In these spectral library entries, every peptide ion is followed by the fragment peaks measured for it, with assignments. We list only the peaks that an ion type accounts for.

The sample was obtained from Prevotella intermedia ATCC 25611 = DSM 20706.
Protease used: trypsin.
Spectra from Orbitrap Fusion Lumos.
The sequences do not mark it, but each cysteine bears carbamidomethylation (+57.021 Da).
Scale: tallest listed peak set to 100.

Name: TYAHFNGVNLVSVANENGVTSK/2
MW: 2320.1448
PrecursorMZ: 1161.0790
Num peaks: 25
110.071 100 imm H
129.102 38 y1-H2O
147.113 45 y1
181.108 26 internal AH-CO
209.103 27 internal AH
234.145 33 y2
237.123 20 a2
285.135 19 internal HF
335.193 72 y3
445.220 65 a4
473.215 83 b4
491.282 29 y5
592.289 24 a5
605.326 45 y6
620.282 40 b5
791.349 28 b7
848.411 39 y8
890.417 44 b8
919.447 56 y9
1004.469 28 b9
1105.547 59 y11
1117.545 42 b10
1204.618 32 y12
1216.609 40 b11
1431.742 19 y14
Match probability: 0.99

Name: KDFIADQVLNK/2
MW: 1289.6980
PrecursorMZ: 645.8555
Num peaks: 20
101.070 16 imm Q
129.102 100 y1-H2O
130.086 15 y1-NH3
147.112 32 y1
226.118 32 b2-H2O
244.129 44 b2
261.155 53 y2
374.240 27 y3
391.198 15 b3
476.287 12 a4
504.282 11 b4
601.367 15 y5
716.393 20 y6
787.430 55 y7
818.404 18 b7
900.515 20 y8
917.473 28 b8
1030.557 15 b9
1047.582 26 y9
1162.608 33 y10
Match probability: 0.99

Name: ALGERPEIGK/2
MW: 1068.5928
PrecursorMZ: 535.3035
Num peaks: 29
84.080 17 imm K-NH3
86.096 42 imm L/I
101.107 3 imm K
129.102 35 y1-H2O
130.086 20 y1-NH3
147.113 30 y1
157.133 100 a2
185.128 25 b2
186.123 14 y2-H2O
187.107 5 y2-NH3
204.134 52 y2
242.150 4 b3
317.218 17 y3
343.172 4 internal GER
443.242 9 y8^2+
499.785 24 y9^2+
527.293 10 b5
543.313 7 y5
699.414 8 y6
725.392 9 a7
753.387 54 b7
828.455 4 y7
838.476 10 a8
866.471 22 b8
867.470 24 y8-H2O
885.476 92 y8
895.496 4 a9
923.492 21 b9
998.559 6 y9
Match probability: 0.99